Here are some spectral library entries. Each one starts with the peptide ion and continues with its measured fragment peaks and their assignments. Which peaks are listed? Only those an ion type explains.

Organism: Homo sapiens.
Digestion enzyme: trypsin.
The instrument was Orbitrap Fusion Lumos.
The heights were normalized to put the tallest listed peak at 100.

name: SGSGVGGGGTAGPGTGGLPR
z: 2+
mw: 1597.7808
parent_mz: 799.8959
x: [175.118, 271.103, 272.171, 360.187, 388.179, 499.299, 541.238, 754.416, 791.376, 811.440, 882.478, 983.535, 1040.546, 1097.574, 1154.590, 1211.614]
height: [18, 21, 14, 23, 10, 13, 11, 31, 20, 44, 33, 14, 23, 20, 37, 100]
ann: ["y1", "b4-H2O", "y2", "a5", "b5", "y5", "b8-H2O", "y8", "precursor-NH3^2+", "y9", "y10", "y11", "y12", "y13", "y14", "y15"]
Reliability: firm, 99%

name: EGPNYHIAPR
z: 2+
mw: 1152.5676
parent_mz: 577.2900
x: [110.071, 159.076, 175.118, 187.071, 272.171, 343.209, 456.292, 484.258, 512.768, 593.351, 756.414]
height: [34, 41, 48, 70, 53, 98, 66, 62, 37, 100, 68]
ann: ["Imm-H", "a2", "y1", "b2", "y2", "y3", "y4", "y8^2+", "y9^2+", "y5", "y6"]
Reliability: firm, 99%